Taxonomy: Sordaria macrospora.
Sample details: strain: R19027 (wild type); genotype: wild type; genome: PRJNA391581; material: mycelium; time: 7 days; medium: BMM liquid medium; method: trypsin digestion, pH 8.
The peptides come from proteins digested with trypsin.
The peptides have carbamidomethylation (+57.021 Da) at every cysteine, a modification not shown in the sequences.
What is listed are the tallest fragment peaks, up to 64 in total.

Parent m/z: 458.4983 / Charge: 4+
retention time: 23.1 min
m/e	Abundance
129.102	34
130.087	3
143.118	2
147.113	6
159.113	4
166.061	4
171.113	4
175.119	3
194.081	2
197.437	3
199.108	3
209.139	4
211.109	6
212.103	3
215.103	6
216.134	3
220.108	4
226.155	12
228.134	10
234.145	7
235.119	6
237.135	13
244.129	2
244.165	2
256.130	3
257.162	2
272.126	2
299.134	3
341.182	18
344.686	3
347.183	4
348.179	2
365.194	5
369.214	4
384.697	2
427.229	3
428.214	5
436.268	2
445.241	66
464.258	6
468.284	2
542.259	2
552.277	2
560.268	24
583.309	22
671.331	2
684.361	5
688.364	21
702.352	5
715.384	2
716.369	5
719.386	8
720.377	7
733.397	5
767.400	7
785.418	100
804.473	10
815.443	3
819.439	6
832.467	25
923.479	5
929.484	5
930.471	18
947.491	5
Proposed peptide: VQVHPTGLVDPKDPNSK
Probability correct: 98%
Competing matches: nothing close
Modifications: none
Molecular formula: C80H131N23O26
Mass error: +0.3 ppm
Intensity explained: 85%
Bonds covered: 10 of 16
Species: Sordaria macrospora
Stretches of unproven order: V1-Q2, V3-H4, P5-G7, V9-D10, P14-N15
Peak annotations:
129.102 → y1-18
130.087 → y1-17
143.118 → int GL-28
147.113 → y1
171.113 → int GL
199.108 → int PT
209.139 → int VH-28
211.109 → b2-17
212.103 → int PN
215.103 → int VD
216.134 → y2-18
226.155 → int PK
228.134 → b2
234.145 → y2
235.119 → int HP
237.135 → int VH
244.129 → int KD
256.130 → int PTG
272.126 → y5-17^2
299.134 → int PNS
341.182 → int DPK
344.686 → y6^2
365.194 → int QVH
369.214 → int PTGL
384.697 → y7-17^2
427.229 → y4-18
428.214 → y4-17
436.268 → a4
445.241 → y4
464.258 → b4
468.284 → int PTGLV
542.259 → y5-18
552.277 → int PKDPN
560.268 → y5
583.309 → int PTGLVD
671.331 → y6-17
684.361 → y13^2
688.364 → y6
702.352 → b7-17
719.386 → b7
733.397 → b14-18^2
767.400 → y7-18
785.418 → y7
804.473 → a8
815.443 → b8-17
832.467 → b8